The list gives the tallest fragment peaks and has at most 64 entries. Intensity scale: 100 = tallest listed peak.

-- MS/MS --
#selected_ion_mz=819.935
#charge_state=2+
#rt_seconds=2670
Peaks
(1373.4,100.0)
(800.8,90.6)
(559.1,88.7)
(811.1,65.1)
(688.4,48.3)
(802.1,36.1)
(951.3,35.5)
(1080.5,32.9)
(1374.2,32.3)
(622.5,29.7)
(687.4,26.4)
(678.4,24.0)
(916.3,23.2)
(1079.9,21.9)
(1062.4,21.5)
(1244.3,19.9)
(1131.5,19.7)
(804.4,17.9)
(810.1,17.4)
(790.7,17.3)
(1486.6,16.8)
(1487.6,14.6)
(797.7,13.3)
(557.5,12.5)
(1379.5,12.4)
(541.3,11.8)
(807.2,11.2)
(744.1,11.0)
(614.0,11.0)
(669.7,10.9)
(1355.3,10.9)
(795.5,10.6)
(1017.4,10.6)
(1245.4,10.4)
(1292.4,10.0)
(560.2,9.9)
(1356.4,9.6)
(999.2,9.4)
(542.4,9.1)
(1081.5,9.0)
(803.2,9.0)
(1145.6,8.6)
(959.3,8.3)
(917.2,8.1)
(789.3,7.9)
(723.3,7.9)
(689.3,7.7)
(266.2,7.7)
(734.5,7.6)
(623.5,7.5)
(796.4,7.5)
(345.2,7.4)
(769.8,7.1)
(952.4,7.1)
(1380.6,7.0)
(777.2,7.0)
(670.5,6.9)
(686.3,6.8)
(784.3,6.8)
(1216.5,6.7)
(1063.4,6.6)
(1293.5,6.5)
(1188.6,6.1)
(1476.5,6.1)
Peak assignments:
* 266.2 = y2 +LK[+6.0201]
* 723.3 = y6
* 951.3 = y8 +PM
* 1080.5 = y9 +E
* 1292.4 = y11 +PD
* 1379.5 = y12 +S
* 1476.5 = y13 +P
* 559.1 = b5
* 688.4 = b6 +E
* 916.3 = b8 +PM
* 1017.4 = b9 +T
* 1131.5 = b10 +N
* 1244.3 = b11 +L
* 1373.4 = b12 +E
* 687.4 = b12++
* 1486.6 = b13 +L
* 1062.4 = y9-H2O
* 999.2 = b9-H2O
* 1216.5 = a11
* 541.3 = b5-H2O or y9++
* 811.1 = prec-H2O++
* 560.2 = b5 isotope
* 689.3 = b6 isotope
* 917.2 = b8 isotope
* 952.4 = y8 isotope
* 1081.5 = y9 isotope
* 1245.4 = b11 isotope
* 1293.5 = y11 isotope
* 1374.2 = b12 isotope
* 1380.6 = y12 isotope
* 1487.6 = b13 isotope
Call: R[+6.0201]PSPDEPMTNLELK[+6.0201]
Confidence in the match: near certain
Elemental formula: C57[13C]12H115N19O24S | Theoretical neutral mass: 1637.8486 Da | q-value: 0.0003 | Protein match: Cysteine and histidine-rich domain-containing protein 1 (Chordc1, Q9D1P4) | Organism: Mus musculus | Observed mass: 1637.855 Da | Order taken from the database: P4-D5, P7-M8

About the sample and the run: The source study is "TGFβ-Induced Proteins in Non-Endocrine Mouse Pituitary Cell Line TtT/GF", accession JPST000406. Sample from Mus musculus. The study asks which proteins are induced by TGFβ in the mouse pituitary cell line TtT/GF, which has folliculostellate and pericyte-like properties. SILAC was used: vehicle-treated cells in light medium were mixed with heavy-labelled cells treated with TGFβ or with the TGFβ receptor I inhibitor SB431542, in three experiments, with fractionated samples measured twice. Recorded for this sample: strain: TtT/GF; material: cultured cells; silac mix: vehicle (light) and SB431542 TGFβ receptor I inhibitor (heavy); fraction: fraction 5. Proteins were subjected to digestion with trypsin. The measurements were made on LTQ Orbitrap. Low-resolution MS/MS; allow 0.5 m/z on fragment masses.